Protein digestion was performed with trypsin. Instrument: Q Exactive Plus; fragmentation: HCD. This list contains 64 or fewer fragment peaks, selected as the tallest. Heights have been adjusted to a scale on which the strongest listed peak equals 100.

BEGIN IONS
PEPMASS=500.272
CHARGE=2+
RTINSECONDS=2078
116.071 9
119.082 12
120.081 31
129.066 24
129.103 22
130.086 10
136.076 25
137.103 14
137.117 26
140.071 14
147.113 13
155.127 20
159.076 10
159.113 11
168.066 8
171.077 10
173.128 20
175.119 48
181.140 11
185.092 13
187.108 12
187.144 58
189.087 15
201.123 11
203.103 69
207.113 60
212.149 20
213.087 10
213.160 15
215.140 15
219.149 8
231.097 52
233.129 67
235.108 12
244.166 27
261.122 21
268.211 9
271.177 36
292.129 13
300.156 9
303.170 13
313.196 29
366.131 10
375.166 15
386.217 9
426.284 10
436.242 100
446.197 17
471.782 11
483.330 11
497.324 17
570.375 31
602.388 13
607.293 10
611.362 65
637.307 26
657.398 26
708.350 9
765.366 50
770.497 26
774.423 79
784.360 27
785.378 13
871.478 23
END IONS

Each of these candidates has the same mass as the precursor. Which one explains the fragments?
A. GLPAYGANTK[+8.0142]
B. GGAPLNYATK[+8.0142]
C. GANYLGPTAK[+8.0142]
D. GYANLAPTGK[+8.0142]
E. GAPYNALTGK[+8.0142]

E, that is, GAPYNALTGK[+8.0142].

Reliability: near certain
Assigned peaks: b2 129.066, Y immonium 136.076, y1-H2O 137.117, y1 155.127, y2 212.149, y3 313.196, int PYN 375.166, y4 426.284, y8++ 436.242, y5 497.324, y6 611.362, y7 774.423, y8 871.478